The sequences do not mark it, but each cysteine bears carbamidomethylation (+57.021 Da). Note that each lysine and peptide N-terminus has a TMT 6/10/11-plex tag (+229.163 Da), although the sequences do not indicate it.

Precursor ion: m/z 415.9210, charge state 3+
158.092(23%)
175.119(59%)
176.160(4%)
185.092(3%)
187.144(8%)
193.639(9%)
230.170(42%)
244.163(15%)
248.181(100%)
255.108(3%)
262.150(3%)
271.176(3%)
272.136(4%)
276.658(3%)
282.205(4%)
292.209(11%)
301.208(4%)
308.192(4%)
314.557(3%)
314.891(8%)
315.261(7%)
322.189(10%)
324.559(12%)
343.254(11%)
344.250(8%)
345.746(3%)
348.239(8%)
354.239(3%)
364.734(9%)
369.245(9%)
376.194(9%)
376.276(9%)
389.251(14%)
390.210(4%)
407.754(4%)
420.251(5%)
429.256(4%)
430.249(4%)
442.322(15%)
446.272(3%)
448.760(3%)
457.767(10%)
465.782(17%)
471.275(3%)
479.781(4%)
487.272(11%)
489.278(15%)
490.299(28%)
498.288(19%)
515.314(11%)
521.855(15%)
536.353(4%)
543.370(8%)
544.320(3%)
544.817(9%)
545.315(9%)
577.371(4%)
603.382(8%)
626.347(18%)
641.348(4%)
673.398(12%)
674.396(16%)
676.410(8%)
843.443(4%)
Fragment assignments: 175.119 y1 +R | 389.251 y3 +TL | 490.299 y4 +T | 603.382 y5 +I | 193.639 b1 2+ +R | 515.314 b2 +E | 322.189 b3 2+ +Q | 429.256 b5 2+ +IT | 479.781 b6 2+ +T | 158.092 y1-NH3 | 271.176 y2-NH3 | 498.288 b2-NH3 | 626.347 b3-NH3 | 420.251 b5-H2O 2+ | 230.170 intact tag
Proposed sequence: REQITTLR (99%)
Formula: C50[13C]4H97N16[15N]O16
Precursor mass error: +0.6 ppm
Matched intensity: 36%
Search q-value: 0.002
Source protein: Protein bicaudal D homolog 2 (BICD2, Q8TD16)
Organism: Homo sapiens
Observed mass: 1244.741 Da
Residues whose order the peaks leave open: none

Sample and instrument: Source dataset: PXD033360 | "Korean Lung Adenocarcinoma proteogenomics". This one is from Homo sapiens. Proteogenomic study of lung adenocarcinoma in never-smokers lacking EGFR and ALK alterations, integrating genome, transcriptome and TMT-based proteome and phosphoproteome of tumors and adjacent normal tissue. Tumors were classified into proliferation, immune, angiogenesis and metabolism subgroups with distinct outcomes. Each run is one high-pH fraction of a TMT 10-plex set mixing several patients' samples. The sample: material: lung tissue; clinical group: never-smoker lung adenocarcinoma without EGFR or ALK alteration; extract: tryptic peptides, high-pH reversed-phase fraction, global proteome; fraction: 6. Proteins were cut into peptides with trypsin. Instrument: Q Exactive, HCD.